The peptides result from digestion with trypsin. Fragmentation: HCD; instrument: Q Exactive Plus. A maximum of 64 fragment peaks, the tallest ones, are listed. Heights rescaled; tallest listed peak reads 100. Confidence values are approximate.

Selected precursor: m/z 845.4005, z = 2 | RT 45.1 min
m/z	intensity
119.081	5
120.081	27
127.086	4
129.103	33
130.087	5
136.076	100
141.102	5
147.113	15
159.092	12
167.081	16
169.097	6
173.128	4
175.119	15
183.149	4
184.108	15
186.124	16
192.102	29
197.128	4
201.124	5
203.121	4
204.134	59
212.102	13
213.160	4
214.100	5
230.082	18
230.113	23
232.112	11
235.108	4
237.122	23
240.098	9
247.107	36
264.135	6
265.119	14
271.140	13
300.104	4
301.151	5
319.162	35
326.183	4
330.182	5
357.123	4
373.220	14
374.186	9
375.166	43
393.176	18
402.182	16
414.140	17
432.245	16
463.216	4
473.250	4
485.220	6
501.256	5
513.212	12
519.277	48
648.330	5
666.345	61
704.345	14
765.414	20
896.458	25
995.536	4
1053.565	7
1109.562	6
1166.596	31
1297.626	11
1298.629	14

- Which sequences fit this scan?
  YTQMGGGVMVFSLDGK 99%

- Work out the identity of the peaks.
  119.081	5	unassigned
120.081	27	Imm-F
127.086	4	unassigned
129.103	33	y1-H2O
130.087	5	y1-NH3
136.076	100	Imm-Y
141.102	5	unassigned
147.113	15	y1
159.092	12	unassigned
167.081	16	unassigned
169.097	6	unassigned
173.128	4	internal SL-CO
175.119	15	unassigned
183.149	4	unassigned
184.108	15	unassigned
186.124	16	y2-H2O
192.102	29	unassigned
197.128	4	unassigned
201.124	5	internal SL
203.121	4	unassigned
204.134	59	y2
212.102	13	internal TQ-H2O
213.160	4	unassigned
214.100	5	unassigned
230.082	18	unassigned
230.113	23	internal TQ
232.112	11	unassigned
235.108	4	internal FS
237.122	23	a2
240.098	9	unassigned
247.107	36	b2-H2O
264.135	6	unassigned
265.119	14	b2
271.140	13	internal GGGV
300.104	4	unassigned
301.151	5	y3-H2O
319.162	35	y3
326.183	4	unassigned
330.182	5	internal VMV
357.123	4	unassigned
373.220	14	unassigned
374.186	9	unassigned
375.166	43	b3-H2O
393.176	18	b3
402.182	16	unassigned
414.140	17	unassigned
432.245	16	y4
463.216	4	internal FSLD
473.250	4	unassigned
485.220	6	unassigned
501.256	5	unassigned
513.212	12	unassigned
519.277	48	y5
648.330	5	y6-H2O
666.345	61	y6
704.345	14	y14-H2O 2+
765.414	20	y7
896.458	25	y8
995.536	4	unassigned
1053.565	7	unassigned
1109.562	6	y11
1166.596	31	y12
1297.626	11	y13
1298.629	14	y13 13C

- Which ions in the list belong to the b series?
  b2 and b3.